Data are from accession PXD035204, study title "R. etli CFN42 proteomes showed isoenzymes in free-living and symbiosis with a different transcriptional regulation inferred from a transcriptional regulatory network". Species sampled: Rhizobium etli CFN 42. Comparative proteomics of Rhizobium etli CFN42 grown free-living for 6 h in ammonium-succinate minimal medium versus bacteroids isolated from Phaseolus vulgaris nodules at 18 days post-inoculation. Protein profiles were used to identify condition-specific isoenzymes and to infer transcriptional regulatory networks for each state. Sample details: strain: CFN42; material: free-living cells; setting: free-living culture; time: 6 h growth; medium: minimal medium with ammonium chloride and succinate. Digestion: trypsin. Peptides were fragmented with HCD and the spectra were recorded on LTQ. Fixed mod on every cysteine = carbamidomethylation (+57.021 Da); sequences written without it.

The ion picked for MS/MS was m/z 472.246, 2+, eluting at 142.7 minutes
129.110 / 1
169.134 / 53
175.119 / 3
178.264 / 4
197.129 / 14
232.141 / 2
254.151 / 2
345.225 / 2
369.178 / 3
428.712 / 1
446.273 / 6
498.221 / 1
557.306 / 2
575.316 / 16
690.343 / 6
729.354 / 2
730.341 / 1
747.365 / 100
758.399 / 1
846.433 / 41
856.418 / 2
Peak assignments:
175.119  y1 +R
232.141  y2 +G
345.225  y3 +L
446.273  y4 +T
575.316  y5 +E
690.343  y6 +D
747.365  y7 +G
846.433  y8 +V
197.129  b2 +PV
254.151  b3 +G
369.178  b4 +D
498.221  b5 +E
557.306  y5-H2O
729.354  y7-H2O
730.341  y7-NH3
169.134  a2
Potential peptides:
* PVGDETLGR, probability 99%
Modifications: none
Molecular formula: C39H66N12O15
Theoretical neutral mass: 942.4771 Da
Matched intensity: 96%
Backbone bonds with an ion: 8 of 8
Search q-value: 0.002
Neutral mass: 942.477 Da
Termini: one end was not made by the enzyme
Order not fixed by the main ion series: none